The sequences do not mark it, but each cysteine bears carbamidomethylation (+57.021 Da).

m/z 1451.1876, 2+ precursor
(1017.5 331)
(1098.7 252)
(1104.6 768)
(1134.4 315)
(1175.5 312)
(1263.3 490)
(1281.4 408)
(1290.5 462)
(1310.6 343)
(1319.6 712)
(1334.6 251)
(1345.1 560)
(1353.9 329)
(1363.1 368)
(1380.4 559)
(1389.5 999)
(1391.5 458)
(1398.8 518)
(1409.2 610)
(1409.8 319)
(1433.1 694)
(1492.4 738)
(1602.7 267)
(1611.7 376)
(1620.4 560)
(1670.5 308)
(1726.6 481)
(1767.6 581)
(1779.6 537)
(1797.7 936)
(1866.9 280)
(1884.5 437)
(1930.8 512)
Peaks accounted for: b16 1797.7 | y11 1104.6 | y15 1492.4 | y17 1767.6 | y16 1620.4 | y18 1930.8 | b15 1726.6 | y13 1290.5 | y14 1391.5 | b11 1281.4 | b14 1611.7 | y10 1017.5 | b10 1134.4 | y12 1175.5 | b17-H2O 1866.9 | y16-H2O 1602.7
Top hit: SIETLALQDYFQTTDASQNLQAAQSAS
Certainty: 90%
Modified residues: none
Formula: C123H193N33O48
Monoisotopic mass: 2900.3676 Da
Intensity explained: 48%
Cleavages seen: 9 of 26
Observed mass: 2900.361 Da

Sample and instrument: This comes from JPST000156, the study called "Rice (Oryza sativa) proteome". Taxon: Oryza sativa. Sample details: material: undifferentiated cultured cells; extract: tryptic digest. For digestion, trypsin was used. What were the spectra measured on? LTQ Orbitrap. Expect fragment mass errors of up to 0.5 m/z.